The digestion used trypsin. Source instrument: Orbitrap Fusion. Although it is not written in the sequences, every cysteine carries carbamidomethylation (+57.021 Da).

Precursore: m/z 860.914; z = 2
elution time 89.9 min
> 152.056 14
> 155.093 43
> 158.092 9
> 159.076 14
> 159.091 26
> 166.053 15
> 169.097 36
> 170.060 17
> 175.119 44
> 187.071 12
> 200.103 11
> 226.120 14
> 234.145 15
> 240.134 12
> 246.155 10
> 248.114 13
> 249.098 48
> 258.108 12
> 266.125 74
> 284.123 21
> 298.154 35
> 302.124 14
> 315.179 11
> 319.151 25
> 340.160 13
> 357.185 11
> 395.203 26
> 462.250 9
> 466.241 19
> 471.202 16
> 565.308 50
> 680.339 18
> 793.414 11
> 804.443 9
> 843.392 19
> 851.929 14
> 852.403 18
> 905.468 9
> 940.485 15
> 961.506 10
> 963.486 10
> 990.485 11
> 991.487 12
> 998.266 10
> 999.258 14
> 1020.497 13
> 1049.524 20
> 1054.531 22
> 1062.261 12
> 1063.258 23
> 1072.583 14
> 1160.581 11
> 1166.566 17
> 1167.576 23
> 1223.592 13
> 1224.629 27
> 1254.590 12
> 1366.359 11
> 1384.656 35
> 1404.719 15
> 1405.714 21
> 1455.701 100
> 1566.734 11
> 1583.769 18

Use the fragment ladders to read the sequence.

At charge 2+, a precursor m/z of 860.914 gives a neutral mass of 1719.813 Da.

The y ions, taken from the C-terminus, build up from water plus a proton (19.018):
y1 175.119: +156.101 = R
y3 466.241: +291.122 = maybe Q + Y; order not shown
y4 565.308: +99.067 = V
y5 680.339: +115.031 = D
y6 793.414: +113.075 = L/I
y7 940.485: +147.071 = F
y8 1054.531: +114.046 = N
y10 1224.629: +170.098 = maybe A + V, or G + L/I; order not shown
y11 1384.656: +160.027 = C(+57.02)
y12 1455.701: +71.045 = A
y13 1583.769: +128.068 = Q
Last y ion to whole peptide (MH+): 137.05 = H

So far the sequence reads HQAC(170.098 Da)NFLDV(291.122 Da)R, with masses in place of the unread parts. L is written for L/I.

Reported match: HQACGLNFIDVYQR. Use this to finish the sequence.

Gap 170.098 -> GL (170.106)
Gap 291.122 -> YQ (291.122)
The peptide's calculated mass is 1719.815 Da.

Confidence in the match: 99%
Ions assigned: 158.092 y1-NH3; 175.119 y1; 200.103 int(QA); 248.114 b2-H2O; 249.098 b2-NH3; 266.125 b2; 319.151 b3-H2O; 466.241 y3; 565.308 y4; 680.339 y5; 793.414 y6; 852.403 precursor-NH3++; 940.485 y7; 1054.531 y8; 1224.629 y10; 1384.656 y11; 1455.701 y12; 1566.734 y13-NH3; 1583.769 y13